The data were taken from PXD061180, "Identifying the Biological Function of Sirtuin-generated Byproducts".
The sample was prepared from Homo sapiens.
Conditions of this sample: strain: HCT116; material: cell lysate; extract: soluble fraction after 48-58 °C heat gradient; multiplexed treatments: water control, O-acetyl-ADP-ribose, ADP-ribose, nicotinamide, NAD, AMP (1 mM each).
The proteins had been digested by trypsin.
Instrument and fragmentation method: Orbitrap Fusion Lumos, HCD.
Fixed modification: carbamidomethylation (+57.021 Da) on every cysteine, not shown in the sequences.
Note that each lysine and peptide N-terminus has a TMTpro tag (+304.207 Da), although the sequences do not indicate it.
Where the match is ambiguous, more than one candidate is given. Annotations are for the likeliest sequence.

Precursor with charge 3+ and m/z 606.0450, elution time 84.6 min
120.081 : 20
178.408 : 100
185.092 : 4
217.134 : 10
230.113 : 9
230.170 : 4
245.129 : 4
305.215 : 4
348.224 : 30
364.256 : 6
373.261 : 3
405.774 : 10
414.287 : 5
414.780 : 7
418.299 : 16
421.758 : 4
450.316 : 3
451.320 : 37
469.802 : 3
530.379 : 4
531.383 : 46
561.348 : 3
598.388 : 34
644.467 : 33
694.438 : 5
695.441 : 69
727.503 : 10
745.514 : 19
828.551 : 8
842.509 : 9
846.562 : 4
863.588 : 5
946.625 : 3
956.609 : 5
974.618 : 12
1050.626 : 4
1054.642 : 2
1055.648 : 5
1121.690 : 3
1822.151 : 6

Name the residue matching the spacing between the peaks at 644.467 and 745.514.
The gap comes to 101.047. The residue that fits is threonine (T), residue mass 101.048.

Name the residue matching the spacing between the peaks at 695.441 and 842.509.
The difference is 147.068, which corresponds to phenylalanine (F), residue mass 147.068.

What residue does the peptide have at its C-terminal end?
Residue: lysine (K).

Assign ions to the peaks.
y1 451.320, y2 598.388, y3 695.441, y3++ 348.224, y4 842.509, y4++ 421.758, b1 418.299, b2 531.383, b3 644.467, b4 745.514, b5 846.562, b6 974.618, b7 1121.690, b4-H2O 727.503, b5-H2O 828.551, b6-H2O 956.609, a6 946.625, internal FP-CO 217.134, internal TQ 230.113, internal FP 245.129, imm. F 120.081, whole tag 305.215

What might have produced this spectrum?
LLLTTQFPFK (prob. 99%)

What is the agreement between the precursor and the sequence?
The mass error is -1.3 ppm, as the calculated m/z is 606.0458.

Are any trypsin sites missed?
No site was missed.

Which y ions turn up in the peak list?
y1, y2, y3 and y4.

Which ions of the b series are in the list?
b1, b2, b3, b4, b5, b6 and b7.